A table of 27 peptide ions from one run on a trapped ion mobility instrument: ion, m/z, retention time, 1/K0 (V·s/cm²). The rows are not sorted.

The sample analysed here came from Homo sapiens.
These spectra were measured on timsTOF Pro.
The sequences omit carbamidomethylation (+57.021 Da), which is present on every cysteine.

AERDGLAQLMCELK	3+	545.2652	71.1	0.798
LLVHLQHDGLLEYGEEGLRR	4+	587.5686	59.5	0.895
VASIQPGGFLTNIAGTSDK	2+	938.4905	72.8	1.129
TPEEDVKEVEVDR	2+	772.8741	35.1	1.025
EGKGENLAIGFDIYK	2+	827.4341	61.3	1.070
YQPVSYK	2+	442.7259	24.4	0.802
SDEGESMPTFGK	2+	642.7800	40.4	0.915
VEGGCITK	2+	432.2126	13.5	0.774
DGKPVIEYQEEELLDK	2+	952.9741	58.4	1.147
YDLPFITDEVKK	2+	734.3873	65.2	1.000
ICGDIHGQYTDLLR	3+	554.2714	52.5	0.850
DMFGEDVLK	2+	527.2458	62.5	0.860
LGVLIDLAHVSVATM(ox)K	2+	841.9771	73.8	1.156
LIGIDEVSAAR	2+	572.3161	53.5	0.898
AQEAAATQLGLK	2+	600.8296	36.3	0.919
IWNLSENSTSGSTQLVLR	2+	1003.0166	69.6	1.162
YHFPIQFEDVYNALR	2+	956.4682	87.3	1.149
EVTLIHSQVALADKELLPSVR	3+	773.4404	68.5	1.017
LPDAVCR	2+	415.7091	26.0	0.760
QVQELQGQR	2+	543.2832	18.0	0.850
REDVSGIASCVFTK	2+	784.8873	50.8	1.034
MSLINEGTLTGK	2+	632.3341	53.7	0.948
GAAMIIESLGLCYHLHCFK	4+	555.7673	77.5	0.837
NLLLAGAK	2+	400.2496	38.1	0.764
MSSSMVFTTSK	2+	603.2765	40.3	0.911
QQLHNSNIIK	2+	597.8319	19.3	0.941
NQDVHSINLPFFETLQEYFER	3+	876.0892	105.8	0.996